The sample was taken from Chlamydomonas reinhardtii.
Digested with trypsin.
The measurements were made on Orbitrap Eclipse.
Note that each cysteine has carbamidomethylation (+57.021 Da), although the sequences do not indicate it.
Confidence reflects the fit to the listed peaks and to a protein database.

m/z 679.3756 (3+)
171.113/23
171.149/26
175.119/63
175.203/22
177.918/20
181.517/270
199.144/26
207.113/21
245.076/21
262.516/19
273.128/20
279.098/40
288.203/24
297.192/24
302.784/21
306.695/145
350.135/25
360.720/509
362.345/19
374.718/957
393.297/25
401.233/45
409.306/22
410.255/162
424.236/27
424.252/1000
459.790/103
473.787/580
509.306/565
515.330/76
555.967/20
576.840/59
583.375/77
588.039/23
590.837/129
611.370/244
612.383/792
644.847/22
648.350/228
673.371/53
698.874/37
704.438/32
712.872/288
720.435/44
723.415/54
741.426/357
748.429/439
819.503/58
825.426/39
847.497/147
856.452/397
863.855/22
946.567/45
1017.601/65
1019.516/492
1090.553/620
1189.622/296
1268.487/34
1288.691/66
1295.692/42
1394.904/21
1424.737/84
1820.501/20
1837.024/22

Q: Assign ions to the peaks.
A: 171.113 VA internal; 171.149 VV-CO internal; 175.119 y1; 199.144 VV internal; 245.076 DE internal; 279.098 YD internal; 288.203 y2; 306.695 y6^2+; 350.135 AYD internal; 374.718 b6^2+; 401.233 b3; 424.252 b7^2+; 473.787 b8^2+; 509.306 b9^2+; 515.330 y5; 583.375 a5; 590.837 b10^2+; 611.370 b5; 612.383 y6; 644.847 y12^2+; 648.350 b11^2+; 673.371 prec-H2O^3+; 712.872 b12^2+; 720.435 a6; 723.415 y7-H2O; 741.426 y7; 748.429 b6; 819.503 a7; 825.426 b15^2+; 847.497 b7; 856.452 y8; 946.567 b8; 1017.601 b9; 1019.516 y9; 1090.553 y10; 1189.622 y11; 1288.691 y12; 1295.692 b11; 1424.737 b12

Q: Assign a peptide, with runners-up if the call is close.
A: {"LMRPIHVVAYDEPGAVIR": "secure"}

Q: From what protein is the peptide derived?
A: Uncharacterized protein (CHLRE_08g362650v5, A0A2K3DGM1), residues 135 to 152 (not unique: other genes encoding it, 1).